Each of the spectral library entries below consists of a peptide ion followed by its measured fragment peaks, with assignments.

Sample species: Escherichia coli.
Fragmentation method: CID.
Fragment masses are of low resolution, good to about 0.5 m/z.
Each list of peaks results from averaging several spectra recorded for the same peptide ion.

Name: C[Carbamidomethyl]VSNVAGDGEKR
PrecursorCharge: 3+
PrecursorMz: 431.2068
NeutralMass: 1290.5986
mz_values: [175.1, 186.0, 208.9, 210.9, 214.1, 215.0, 232.1, 244.2, 245.2, 260.0, 301.3, 303.2, 319.0, 321.0, 331.3, 331.9, 341.0, 342.1, 343.0, 347.2, 357.4, 359.1, 360.0, 361.4, 366.8, 371.3, 375.4, 381.3, 385.4, 386.9, 392.4, 393.0, 394.6, 395.8, 398.4, 400.4, 401.6, 403.2, 404.6, 406.5, 443.3, 473.3, 486.2, 489.3, 508.3, 516.8, 517.9, 535.5, 542.1, 543.2, 544.3, 560.4, 561.2, 566.3, 571.8, 638.1, 643.2, 661.3, 662.3, 670.4, 714.4, 732.4, 733.4, 785.5]
intensity_values: [2, 1, 5, 3, 2, 4, 15, 2, 5, 8, 2, 5, 9, 22, 5, 3, 10, 11, 49, 2, 1, 4, 5, 4, 13, 2, 2, 1, 3, 6, 2, 2, 2, 1, 5, 5, 2, 3, 2, 1, 2, 4, 2, 3, 5, 100, 9, 1, 5, 4, 1, 4, 2, 6, 2, 2, 2, 9, 5, 2, 2, 6, 2, 2]
assignment: ["y(1)", null, null, null, null, null, "a(2)", null, null, "b(2)", null, "y(2)", "a(3)", null, "y(6)^2+", null, null, null, null, null, null, null, null, null, "y(7)^2+", null, null, null, null, null, null, null, null, null, null, null, null, null, null, null, null, "y(9)^2+", null, "y(4)", null, "y(10)^2+", null, null, null, null, null, "b(5)", null, "y(11)^2+", null, null, null, "y(6)", "y(6) isotope", null, null, "y(7)", "y(7) isotope", null]
Estimated probability: 99%

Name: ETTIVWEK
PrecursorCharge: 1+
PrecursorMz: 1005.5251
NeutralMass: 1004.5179
mz_values: [314.1, 316.2, 381.2, 399.2, 409.1, 415.2, 417.2, 426.4, 427.2, 444.2, 445.3, 462.2, 463.2, 482.2, 498.2, 500.3, 508.2, 516.2, 526.2, 527.1, 528.2, 544.3, 561.2, 562.3, 581.2, 583.3, 599.2, 611.3, 629.3, 655.2, 657.2, 667.3, 668.3, 674.4, 684.3, 685.2, 686.3, 694.2, 695.3, 710.2, 712.3, 713.3, 728.3, 730.4, 742.3, 775.4, 776.4, 796.2, 797.4, 823.2, 824.3, 841.4, 842.4, 858.8, 859.4, 860.4, 876.4, 877.5, 943.4, 961.5, 969.4, 970.5, 987.4, 988.5]
intensity_values: [1, 3, 2, 5, 2, 3, 2, 2, 8, 2, 4, 37, 4, 2, 3, 2, 4, 2, 12, 2, 4, 4, 19, 4, 2, 1, 2, 3, 1, 1, 1, 1, 2, 4, 1, 2, 2, 9, 2, 2, 17, 3, 2, 5, 1, 5, 1, 1, 2, 8, 2, 12, 3, 2, 9, 3, 6, 2, 2, 2, 6, 2, 100, 18]
assignment: [null, null, null, null, null, null, null, null, "b(4)-H2O", null, null, "y(3)", "y(3) isotope", null, null, null, null, null, "b(5)-H2O", "b(5)-H2O isotope", null, null, "y(4)", "y(4) isotope", null, null, null, null, null, null, null, null, null, "y(5)", null, null, null, null, null, null, "b(6)-H2O", "b(6)-H2O isotope", null, null, null, null, null, null, null, null, null, "b(7)-H2O", "b(7)-H2O isotope", null, "b(7)", "b(7) isotope", null, null, null, null, null, null, "prec-H2O", null]
Estimated probability: 99%

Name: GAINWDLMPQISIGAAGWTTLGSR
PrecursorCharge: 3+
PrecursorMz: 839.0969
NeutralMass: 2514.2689
mz_values: [319.3, 432.3, 533.2, 542.2, 554.2, 634.3, 657.3, 728.3, 732.9, 738.4, 748.9, 753.3, 754.5, 758.6, 770.4, 771.3, 784.6, 795.4, 798.8, 799.6, 802.5, 808.1, 809.0, 859.5, 864.7, 873.6, 877.4, 878.4, 884.4, 885.4, 901.4, 902.4, 903.4, 930.2, 931.0, 941.7, 948.4, 978.7, 979.7, 981.6, 982.5, 987.6, 992.5, 1033.7, 1034.5, 1042.7, 1064.0, 1071.6, 1076.5, 1077.5, 1080.7, 1081.5, 1082.5, 1090.2, 1091.0, 1099.2, 1100.1, 1127.7, 1128.5, 1171.1, 1171.9, 1191.4, 1220.4, 1464.4]
intensity_values: [14, 13, 27, 13, 14, 30, 17, 13, 13, 24, 16, 13, 13, 13, 31, 13, 28, 14, 24, 18, 15, 68, 22, 19, 16, 34, 100, 42, 27, 16, 86, 44, 14, 26, 14, 16, 21, 18, 17, 16, 14, 17, 23, 26, 19, 13, 13, 14, 28, 15, 16, 14, 12, 56, 30, 38, 28, 58, 43, 18, 17, 16, 14, 13]
assignment: [null, "y(4)", "y(5)", "b(5)", null, "y(6)", "b(6)", null, null, null, "b(14)^2+", "b(7)-NH3", null, null, "b(7)", "b(7) isotope", "b(15)^2+", null, null, null, null, "y(16)^2+", null, null, null, "y(17)^2+", "y(8)", "y(8) isotope", "b(8)-NH3", "b(8)-NH3 isotope", "b(8)", "b(8) isotope", null, "y(18)^2+", null, "b(18)^2+", "y(9)", null, null, null, null, "y(19)^2+", null, "b(20)-H2O^2+", null, "b(20)^2+", null, "y(20)-H2O^2+", "y(11)", "y(11) isotope", "y(20)^2+", null, null, "b(21)-H2O^2+", null, "b(21)^2+", null, "b(22)^2+", null, "b(23)^2+", null, null, null, null]
Estimated probability: 99%